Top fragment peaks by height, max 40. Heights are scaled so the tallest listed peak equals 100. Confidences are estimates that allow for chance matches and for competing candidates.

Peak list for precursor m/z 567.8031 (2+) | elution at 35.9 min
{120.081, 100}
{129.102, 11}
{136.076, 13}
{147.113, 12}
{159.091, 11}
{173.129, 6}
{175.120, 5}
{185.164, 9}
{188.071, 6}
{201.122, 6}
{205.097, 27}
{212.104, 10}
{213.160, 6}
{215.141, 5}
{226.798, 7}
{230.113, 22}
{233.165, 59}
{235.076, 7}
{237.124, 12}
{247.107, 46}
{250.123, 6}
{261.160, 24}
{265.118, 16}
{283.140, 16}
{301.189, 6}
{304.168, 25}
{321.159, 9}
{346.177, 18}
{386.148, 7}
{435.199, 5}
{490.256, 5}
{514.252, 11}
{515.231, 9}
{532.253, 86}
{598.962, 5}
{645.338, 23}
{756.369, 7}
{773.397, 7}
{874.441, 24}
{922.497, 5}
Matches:
1. FLTQIPNACK: 0.99
Elemental formula: C51H83N13O14S
Theoretical neutral mass: 1133.5903 Da
Explained intensity: 63%
Backbone bonds with an ion: 8 of 9
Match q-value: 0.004
Source protein: Non-specific lipid-transfer protein (OLEA9_A024797, A0A8S0PI75)
Position in protein: 91-100
Protein's organism: Olea europaea
Order taken from the database: F1-L2
Assigned peaks:
imm F: 120.081
y5: 532.253
a2: 233.165
y8: 874.441
b2: 261.160
y6: 645.338
internal TQ: 230.113
internal PNA: 283.140
y1: 147.113
y1-H2O: 129.102
internal PN: 212.104
y3: 321.159
y5-NH3: 515.231
internal PNAC: 386.148
y7: 773.397
y7-NH3: 756.369
y2: 250.123
internal LT: 215.141
y4: 435.199

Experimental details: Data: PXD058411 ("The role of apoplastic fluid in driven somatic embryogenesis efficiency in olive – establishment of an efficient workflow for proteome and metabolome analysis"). Origin (species): Olea europaea subsp. europaea. Recorded for this sample: strain: cultivar Galega vulgar, embryogenic line; material: conditioned culture medium (secretome). enzyme=trypsin. Data were collected on Orbitrap Exploris 240.